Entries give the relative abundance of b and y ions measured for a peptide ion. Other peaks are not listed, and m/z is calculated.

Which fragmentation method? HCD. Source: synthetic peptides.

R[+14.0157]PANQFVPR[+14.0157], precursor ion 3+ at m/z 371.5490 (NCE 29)
143.597 3 y2²⁺
189.135 91 y1
227.132 9 b4²⁺
268.177 29 b2
286.187 100 y2
291.161 3 b5²⁺
339.214 32 b3
385.256 45 y3
453.257 33 b4
532.324 39 y4
581.315 30 b5
660.383 3 y5
728.384 6 b6
845.463 2 y7

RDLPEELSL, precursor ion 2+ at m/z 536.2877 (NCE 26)
132.102 19 y1
219.134 69 y2
241.640 1 b4²⁺
272.135 2 b2
306.161 2 b5²⁺
332.218 4 y3
370.682 17 b6²⁺
385.219 10 b3
427.224 9 b7²⁺
461.261 1 y4
470.740 27 b8²⁺
482.272 1 b4
611.315 18 b5
740.357 97 b6
853.441 100 b7
940.473 28 b8

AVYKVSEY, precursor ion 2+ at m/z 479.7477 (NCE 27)
171.113 30 b2
182.081 33 y1
311.124 2 y2
334.176 2 b3
394.695 3 y6²⁺
398.156 2 y3
462.271 1 b4
497.224 5 y4
561.340 5 b5
625.319 14 y5
648.372 5 b6
777.414 11 b7
788.383 100 y6
887.451 4 y7

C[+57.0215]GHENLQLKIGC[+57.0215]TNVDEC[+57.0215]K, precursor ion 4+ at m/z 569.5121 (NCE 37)
147.113 53 y1
218.059 13 b2
299.606 18 b5²⁺
307.143 100 y2
355.118 30 b3
356.148 13 b6²⁺
420.177 11 b7²⁺
436.186 35 y3
484.161 24 b4
551.213 97 y4
597.308 9 b10²⁺
598.204 84 b5
625.819 19 b11²⁺
650.281 58 y5
711.288 51 b6
764.324 18 y6
839.346 38 b7
896.440 7 y15²⁺
952.431 39 b8

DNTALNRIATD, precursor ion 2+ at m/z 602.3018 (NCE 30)
134.045 9 y1
230.077 60 b2
235.092 77 y2
306.130 10 y3
331.125 29 b3
393.199 10 b7²⁺
402.162 15 b4
485.259 3 b9²⁺
515.246 4 b5
535.783 5 b10²⁺
575.315 15 y5
689.358 64 y6
785.390 27 b7
802.442 100 y7
873.479 68 y8
898.474 24 b8
969.511 48 b9
974.527 37 y9

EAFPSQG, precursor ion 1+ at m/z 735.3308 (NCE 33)
201.087 13 b2
204.098 32 y2
291.130 24 y3
348.155 3 b3
388.183 100 y4
535.251 17 y5

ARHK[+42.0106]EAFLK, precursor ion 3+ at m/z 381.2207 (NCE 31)
147.113 26 y1
183.106 4 b3²⁺
228.146 16 b2
260.197 12 y2
268.159 19 b4²⁺
332.680 86 b5²⁺
365.204 19 b3
368.198 100 b6²⁺
389.229 1 y6²⁺
407.265 6 y3
441.733 10 b7²⁺
457.758 1 y7²⁺
478.302 8 y4
535.310 7 b4
607.345 5 y5
664.353 12 b5
735.390 27 b6
777.451 2 y6
882.458 13 b7

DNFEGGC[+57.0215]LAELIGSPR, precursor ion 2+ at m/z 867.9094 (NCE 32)
175.119 4 y1
230.077 75 b2
272.172 21 y2
359.204 12 y3
377.146 15 b3
416.225 68 y4
506.188 4 b4
529.309 31 y5
620.231 3 b6
642.393 29 y6
771.436 35 y7
780.262 2 b7
842.473 54 y8
893.346 2 b8
955.557 32 y9
1093.426 2 b10
1115.588 20 y10
1172.609 29 y11
1206.510 1 b11
1229.631 100 y12
1358.673 39 y13
1505.742 4 y14

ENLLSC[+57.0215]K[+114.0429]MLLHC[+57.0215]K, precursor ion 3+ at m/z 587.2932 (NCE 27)
147.113 3 y1
244.093 14 b2
307.143 11 y2
335.689 2 y5²⁺
357.177 7 b3
444.202 14 y3
470.261 1 b4
522.278 6 y7²⁺
557.286 13 y4
602.293 18 y8²⁺
645.809 100 y9²⁺
670.370 10 y5
702.351 67 y10²⁺
758.893 27 y11²⁺
801.411 8 y6
807.383 3 b12²⁺
815.915 6 y12²⁺
1043.549 3 y7
1290.612 2 y9

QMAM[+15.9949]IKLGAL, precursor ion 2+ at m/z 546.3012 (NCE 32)
132.102 76 y1
203.139 31 y2
260.106 15 b2
260.160 12 y3
331.143 10 b3
373.245 16 y4
381.233 5 y7²⁺
416.752 12 y8²⁺
478.179 6 b4
480.754 25 b9²⁺
501.340 100 y5
614.424 69 y6
761.459 27 y7
832.496 51 y8
960.501 6 b9
963.537 7 y9

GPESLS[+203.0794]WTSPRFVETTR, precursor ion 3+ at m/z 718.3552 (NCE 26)
155.081 53 b2
175.119 9 y1
284.124 45 b3
371.156 14 b4
377.214 12 y3
484.240 12 b5
503.277 12 y8²⁺
546.793 54 y9²⁺
597.317 38 y10²⁺
690.357 60 y11²⁺
835.413 100 y12²⁺
891.955 31 y13²⁺
935.471 72 y14²⁺
999.992 29 y15²⁺

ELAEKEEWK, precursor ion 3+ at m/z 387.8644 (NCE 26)
147.113 13 y1
243.134 2 b2
333.192 27 y2
360.190 22 y5²⁺
424.711 16 y6²⁺
443.214 2 b4
460.230 100 y7²⁺
462.235 6 y3
516.772 5 y8²⁺
591.277 20 y4
719.372 22 y5
848.415 3 y6